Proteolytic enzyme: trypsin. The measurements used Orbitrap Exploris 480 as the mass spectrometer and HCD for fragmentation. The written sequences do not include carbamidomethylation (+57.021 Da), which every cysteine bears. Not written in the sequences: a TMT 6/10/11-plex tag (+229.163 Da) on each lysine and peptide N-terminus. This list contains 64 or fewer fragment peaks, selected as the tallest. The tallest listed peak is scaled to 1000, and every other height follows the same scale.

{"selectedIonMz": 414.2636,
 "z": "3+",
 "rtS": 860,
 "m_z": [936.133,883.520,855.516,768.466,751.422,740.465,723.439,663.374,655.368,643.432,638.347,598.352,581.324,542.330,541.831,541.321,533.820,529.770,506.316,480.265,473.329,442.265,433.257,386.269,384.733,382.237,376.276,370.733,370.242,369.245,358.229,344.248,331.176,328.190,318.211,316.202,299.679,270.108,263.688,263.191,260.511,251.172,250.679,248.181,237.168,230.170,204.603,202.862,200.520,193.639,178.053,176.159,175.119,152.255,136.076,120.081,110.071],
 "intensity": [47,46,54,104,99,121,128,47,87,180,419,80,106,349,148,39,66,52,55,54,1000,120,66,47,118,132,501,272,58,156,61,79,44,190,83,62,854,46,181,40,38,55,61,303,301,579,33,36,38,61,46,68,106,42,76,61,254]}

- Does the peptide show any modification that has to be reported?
  No, none to report.

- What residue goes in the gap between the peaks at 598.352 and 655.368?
  Subtraction gives 57.016, which matches the residue mass of glycine (G) (57.021).

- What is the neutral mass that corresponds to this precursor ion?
  Using (m/z − 1.00728) × 3, the mass is 1239.769 Da.

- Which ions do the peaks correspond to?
  b1^2 193.64; whole tag 230.17; y2^2 237.17; PDG internal 270.11; b3^2 299.68; b4^2 328.19; y5-18^2 370.73; y1 376.28; b5^2 384.73; b1 386.27; b6^2 433.26; y2 473.33; b3-17 581.32; b3 598.35; b4-17 638.35; y4 643.43; b4 655.37; a5 740.47; b5-17 751.42; b5 768.47; y6 855.52

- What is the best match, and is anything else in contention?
  RPDGLPK (probable)

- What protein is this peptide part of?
  Serum amyloid A-4 protein (SAA4, P35542), residues 122 to 128.

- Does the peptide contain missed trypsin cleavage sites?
  None were missed.

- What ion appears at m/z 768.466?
  m/z: 768.466 | Ion: b5 | Description: the first 5 residues (RPDGL), charge 1+

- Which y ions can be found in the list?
  y1, y2, y4 and y6.